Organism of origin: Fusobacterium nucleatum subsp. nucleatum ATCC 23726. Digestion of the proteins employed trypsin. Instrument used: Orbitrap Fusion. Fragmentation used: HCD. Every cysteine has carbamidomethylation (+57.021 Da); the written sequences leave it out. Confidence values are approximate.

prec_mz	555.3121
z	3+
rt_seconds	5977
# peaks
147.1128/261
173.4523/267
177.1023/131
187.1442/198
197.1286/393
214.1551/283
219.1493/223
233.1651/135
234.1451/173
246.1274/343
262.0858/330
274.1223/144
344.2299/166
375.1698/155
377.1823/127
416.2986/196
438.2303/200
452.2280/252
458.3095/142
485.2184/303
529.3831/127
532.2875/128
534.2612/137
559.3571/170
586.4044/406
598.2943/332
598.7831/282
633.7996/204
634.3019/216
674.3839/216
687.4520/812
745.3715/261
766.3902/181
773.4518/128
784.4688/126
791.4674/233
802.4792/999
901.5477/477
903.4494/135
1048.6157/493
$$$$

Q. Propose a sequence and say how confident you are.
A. QLTCIFVDTGLLRK
Est. probability: 99%

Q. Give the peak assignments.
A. 147.1128 -> y1; 416.2986 -> y3; 529.3831 -> y4; 586.4044 -> y5; 687.4520 -> y6; 344.2299 -> y6++; 802.4792 -> y7; 901.5477 -> y8; 1048.6157 -> y9; 784.4688 -> y7-H2O; 485.2184 -> b4-H2O; 745.3715 -> b6-H2O; 214.1551 -> a2; 246.1274 -> int CI-CO; 262.0858 -> int TC; 274.1223 -> int CI; 375.1698 -> int LTC

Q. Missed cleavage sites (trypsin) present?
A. 1 left uncut: after R13.

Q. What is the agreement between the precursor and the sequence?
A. We calculate m/z 555.3115, so the error is +1.1 ppm.

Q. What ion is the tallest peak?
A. The ion at m/z 802.4792 is y7, corresponding to the last 7 residues (DTGLLRK), charge 1+.